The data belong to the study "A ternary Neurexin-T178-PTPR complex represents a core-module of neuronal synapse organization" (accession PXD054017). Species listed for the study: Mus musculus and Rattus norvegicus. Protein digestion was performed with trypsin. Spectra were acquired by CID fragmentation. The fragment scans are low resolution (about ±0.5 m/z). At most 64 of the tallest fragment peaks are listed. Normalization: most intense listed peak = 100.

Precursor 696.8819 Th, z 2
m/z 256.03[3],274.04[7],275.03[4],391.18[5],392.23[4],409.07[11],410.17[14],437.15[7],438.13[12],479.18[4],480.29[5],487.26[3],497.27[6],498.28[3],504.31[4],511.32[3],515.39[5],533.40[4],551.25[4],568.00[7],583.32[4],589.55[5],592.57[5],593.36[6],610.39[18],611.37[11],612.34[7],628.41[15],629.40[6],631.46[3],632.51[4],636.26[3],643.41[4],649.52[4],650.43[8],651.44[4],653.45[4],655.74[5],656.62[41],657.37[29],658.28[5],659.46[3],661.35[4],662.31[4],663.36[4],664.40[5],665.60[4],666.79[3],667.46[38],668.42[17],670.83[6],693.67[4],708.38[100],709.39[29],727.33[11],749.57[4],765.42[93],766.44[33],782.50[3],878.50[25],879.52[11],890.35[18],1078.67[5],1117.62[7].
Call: SQVSLLGPPPGGGAR
Confidence in the match: very strong
Modified residues: none | Mass error: -2.1 ppm | Explained intensity: 59% | Bonds covered: 7 of 14 | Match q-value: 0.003
Fragment assignments: 487.26 (a5), 515.39 (b5), 593.36 (y7-18), 610.39 (b6-18), 611.37 (y7 or b6-17), 628.41 (b6), 629.40 (b6 isotope), 653.45 (y14^2), 657.37 (a7), 667.46 (b7-18), 708.38 (y8), 709.39 (y8 isotope), 765.42 (y9), 766.44 (y9 isotope), 782.50 (b8), 878.50 (y10), 879.52 (b9), 1078.67 (y12)